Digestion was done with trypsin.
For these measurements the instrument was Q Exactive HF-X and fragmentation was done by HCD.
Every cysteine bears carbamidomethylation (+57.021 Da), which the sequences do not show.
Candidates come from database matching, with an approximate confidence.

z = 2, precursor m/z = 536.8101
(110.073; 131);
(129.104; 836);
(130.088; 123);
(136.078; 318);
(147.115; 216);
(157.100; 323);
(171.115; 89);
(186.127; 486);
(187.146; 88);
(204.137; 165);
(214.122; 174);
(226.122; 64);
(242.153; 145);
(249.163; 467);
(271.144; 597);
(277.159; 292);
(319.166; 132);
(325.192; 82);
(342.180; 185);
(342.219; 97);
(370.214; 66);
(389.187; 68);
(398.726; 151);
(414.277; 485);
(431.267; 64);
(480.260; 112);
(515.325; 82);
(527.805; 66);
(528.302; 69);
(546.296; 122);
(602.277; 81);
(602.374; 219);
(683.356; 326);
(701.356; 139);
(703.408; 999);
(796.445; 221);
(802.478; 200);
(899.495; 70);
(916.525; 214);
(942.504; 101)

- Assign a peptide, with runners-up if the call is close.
  GVNVTSTPGIK [99%]

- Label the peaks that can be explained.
  129.10 [a2], 130.09 [y1-NH3], 147.12 [y1], 157.10 [b2], 171.12 [internal GI], 186.13 [internal VN-CO], 214.12 [internal VN], 249.16 [y5-H2O++], 271.14 [b3], 342.22 [a4], 370.21 [b4], 414.28 [y4], 515.33 [y5], 527.81 [p-H2O++], 528.30 [p-NH3++], 703.41 [y7], 802.48 [y8], 899.50 [y9-NH3], 916.53 [y9]
Likely interfering peptide: LYIHDNLGK (2+), giving 204.14 [y2], 277.16 [b2], 431.27 [y4], 546.30 [y5], 683.36 [y6], 796.45 [y7]